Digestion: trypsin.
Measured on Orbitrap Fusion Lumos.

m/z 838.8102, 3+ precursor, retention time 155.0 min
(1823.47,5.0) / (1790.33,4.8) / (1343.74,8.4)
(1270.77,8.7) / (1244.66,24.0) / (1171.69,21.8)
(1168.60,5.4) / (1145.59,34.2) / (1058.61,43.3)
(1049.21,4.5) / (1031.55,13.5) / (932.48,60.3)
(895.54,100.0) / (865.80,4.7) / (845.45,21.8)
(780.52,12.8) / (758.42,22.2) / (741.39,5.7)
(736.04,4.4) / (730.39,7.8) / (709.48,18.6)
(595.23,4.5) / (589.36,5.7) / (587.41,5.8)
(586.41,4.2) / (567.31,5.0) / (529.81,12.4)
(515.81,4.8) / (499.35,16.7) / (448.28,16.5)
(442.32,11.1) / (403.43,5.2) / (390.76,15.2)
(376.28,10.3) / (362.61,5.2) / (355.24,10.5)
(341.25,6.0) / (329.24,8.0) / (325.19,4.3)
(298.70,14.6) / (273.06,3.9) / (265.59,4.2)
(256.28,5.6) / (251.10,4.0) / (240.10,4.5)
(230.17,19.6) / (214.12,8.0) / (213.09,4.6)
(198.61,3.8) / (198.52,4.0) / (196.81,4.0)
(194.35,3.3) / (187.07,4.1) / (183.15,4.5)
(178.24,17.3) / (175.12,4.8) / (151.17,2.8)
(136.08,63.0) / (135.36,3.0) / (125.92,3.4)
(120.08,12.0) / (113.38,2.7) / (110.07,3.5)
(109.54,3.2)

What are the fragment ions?
* 175.12 = y1 +R
* 758.42 = y7
* 845.45 = y8 +S
* 932.48 = y9 +S
* 1031.55 = y10 +V
* 1145.59 = y11 +N
* 1244.66 = y12 +V
* 1343.74 = y13 +V
* 329.24 = b1 +[TMT6plex]-V
* 442.32 = b2 +L
* 499.35 = b3 +G
* 709.48 = b5 +PL
* 780.52 = b6 +A
* 895.54 = b7 +D
* 1058.61 = b8 +Y
* 1171.69 = b9 +L
* 1270.77 = b10 +V
* 741.39 = y7-17
* 187.07 = int AD
* 214.12 = int VN
* 136.08 = Imm-Y
* 230.17 = cleaved tag

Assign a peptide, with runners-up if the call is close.
[TMT6plex]-VLGPLADYLVVNVSSPNTTGLR
P(correct): 99%
Alternative assignments: nothing close

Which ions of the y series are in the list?
y1, y7, y8, y9, y10, y11, y12 and y13.

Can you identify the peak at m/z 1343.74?
m/z 1343.74: y13, the last 13 residues (VVNVSSPNTTGLR), charge 1+.